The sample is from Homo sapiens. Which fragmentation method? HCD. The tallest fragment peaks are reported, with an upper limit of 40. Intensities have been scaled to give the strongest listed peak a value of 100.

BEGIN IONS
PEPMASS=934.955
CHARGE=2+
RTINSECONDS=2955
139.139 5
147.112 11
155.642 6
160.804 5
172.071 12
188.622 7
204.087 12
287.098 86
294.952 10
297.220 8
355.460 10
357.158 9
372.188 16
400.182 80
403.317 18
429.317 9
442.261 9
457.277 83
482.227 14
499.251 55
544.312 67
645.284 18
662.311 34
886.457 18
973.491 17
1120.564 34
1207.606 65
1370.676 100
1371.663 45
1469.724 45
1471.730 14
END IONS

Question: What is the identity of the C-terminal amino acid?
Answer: The residue is lysine (K).

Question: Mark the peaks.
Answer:
y1: 147.112
b2: 172.071
b3: 287.098
a4: 372.188
b4: 400.182
y4: 457.277
b5-NH3: 482.227
b5: 499.251
y5: 544.312
b6-NH3: 645.284
b6: 662.311
y8: 886.457
y9: 973.491
y10: 1120.564
y11: 1207.606
y13: 1469.724

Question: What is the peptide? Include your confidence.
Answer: NGDIVYSFSNDISPNVK [secure, 99%]